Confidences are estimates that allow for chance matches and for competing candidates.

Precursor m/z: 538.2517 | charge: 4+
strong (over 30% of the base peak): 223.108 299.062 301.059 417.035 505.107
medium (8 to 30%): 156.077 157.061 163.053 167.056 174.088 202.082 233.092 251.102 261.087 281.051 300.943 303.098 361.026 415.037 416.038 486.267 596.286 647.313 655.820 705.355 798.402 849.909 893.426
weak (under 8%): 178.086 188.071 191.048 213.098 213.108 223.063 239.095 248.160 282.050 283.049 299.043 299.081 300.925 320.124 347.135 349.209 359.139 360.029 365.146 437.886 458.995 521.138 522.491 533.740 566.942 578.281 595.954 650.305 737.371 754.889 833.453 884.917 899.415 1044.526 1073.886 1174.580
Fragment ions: 174.088 is a2; 202.082 is b2; 248.160 is y2; 347.135 is b3-H2O; 349.209 is y3; 365.146 is b3; 486.267 is y4; 566.942 is y15+++; 578.281 is y10-H2O++; 595.954 is y16+++; 596.286 is y16+++ iso1; 647.313 is y11-NH3++; 650.305 is y17+++; 655.820 is y11++; 705.355 is y12++; 737.371 is y6; 754.889 is y13++; 798.402 is y14++; 849.909 is y15++; 884.917 is y16-NH3++; 893.426 is y16++; 1044.526 is y9
What it could be: {"NSYSCSVVHEGLHNHHTTK": "99%"}
Modified residues: none
Elemental formula: C90H136N30O30S
Theoretical neutral mass: 2148.9759 Da
Error: +0.8 ppm
Matched intensity: 27%
Backbone bonds with an ion: 12 of 18
Measured neutral mass: 2148.978 Da

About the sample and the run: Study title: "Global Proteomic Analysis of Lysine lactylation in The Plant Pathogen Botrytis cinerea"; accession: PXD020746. Proteome-wide survey of lysine lactylation in the necrotrophic plant pathogen Botrytis cinerea. Mycelial proteins from a pooled set of cultures were digested, lactylated peptides were enriched with a pan anti-lactyllysine antibody and identified by LC-MS/MS; there is no comparison between conditions. The sample: organism: Botrytis cinerea; strain: B05.10; material: mycelium; genotype: wild type; medium: YEPD; extract: anti-lactyllysine enriched tryptic peptides. Proteolysis: trypsin. Mass spectrometer Q Exactive HF, fragmentation HCD.